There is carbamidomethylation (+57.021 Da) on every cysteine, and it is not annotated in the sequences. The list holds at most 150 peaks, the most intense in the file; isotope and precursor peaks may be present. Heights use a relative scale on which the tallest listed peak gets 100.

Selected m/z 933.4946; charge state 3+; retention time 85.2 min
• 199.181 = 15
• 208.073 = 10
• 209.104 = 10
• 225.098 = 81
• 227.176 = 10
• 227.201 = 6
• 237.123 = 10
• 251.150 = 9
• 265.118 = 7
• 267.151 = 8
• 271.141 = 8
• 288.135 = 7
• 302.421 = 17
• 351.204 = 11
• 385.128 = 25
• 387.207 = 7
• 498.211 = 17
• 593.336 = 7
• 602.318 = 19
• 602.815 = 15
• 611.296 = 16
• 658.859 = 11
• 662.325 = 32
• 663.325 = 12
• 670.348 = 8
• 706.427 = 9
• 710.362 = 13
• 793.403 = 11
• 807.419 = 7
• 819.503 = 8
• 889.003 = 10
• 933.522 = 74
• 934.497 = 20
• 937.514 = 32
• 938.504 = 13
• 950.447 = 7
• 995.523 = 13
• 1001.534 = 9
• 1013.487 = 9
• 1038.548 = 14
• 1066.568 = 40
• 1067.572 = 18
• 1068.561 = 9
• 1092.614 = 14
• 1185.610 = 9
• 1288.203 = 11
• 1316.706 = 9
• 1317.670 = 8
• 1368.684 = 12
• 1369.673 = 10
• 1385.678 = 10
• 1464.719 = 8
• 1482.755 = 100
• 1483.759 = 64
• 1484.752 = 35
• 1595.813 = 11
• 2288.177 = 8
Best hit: SHCLLVTLAAHLPAEFTPAVHASLDK
Chance of being right: 99%
Modified residues: only the fixed ones | Chemical formula: C126H200N34O36S | Calculated monoisotopic mass: 2797.4585 Da | Intensity explained: 66% | Cleavages seen: 15 of 25 | Source protein: Hemoglobin subunit alpha (HBA1, P69905) | Position in protein: 103-128 | Organism: Homo sapiens | Termini: one end was not made by the enzyme | Residues whose order the peaks leave open: S1-H2, T7-A9, A14-E15, P18-V20, A22-K26
Explained peaks: 199.181: int LL-CO, 209.104: int AH, 225.098: b2, 227.176: int LL, 251.150: int HL, 267.151: y5^2, 385.128: b3, 387.207: int CLL, 498.211: b4, 602.318: b11^2, 602.815: b11^2 iso1, 611.296: b5, 658.859: b12^2, 670.348: y6, 710.362: b6, 793.403: b7-H2O, 807.419: b15^2, 937.514: y9, 995.523: b9, 1038.548: y10, 1066.568: b10, 1067.572: b10 iso1, 1185.610: y11, 1316.706: b12, 1317.670: b25-H2O^2, 1368.684: y13-NH3, 1385.678: y13, 1464.719: y14-H2O, 1482.755: y14, 1483.759: y14 iso1, 1484.752: y14 iso2, 1595.813: y15

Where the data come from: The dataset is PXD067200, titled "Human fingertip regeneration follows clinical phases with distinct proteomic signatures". The sample was taken from Homo sapiens. Conditions of this sample: material: wound fluid; clinical group: fingertip amputation wound; treatment: silicone finger cap. For digestion, trypsin was used. Instrument | Q Exactive HF.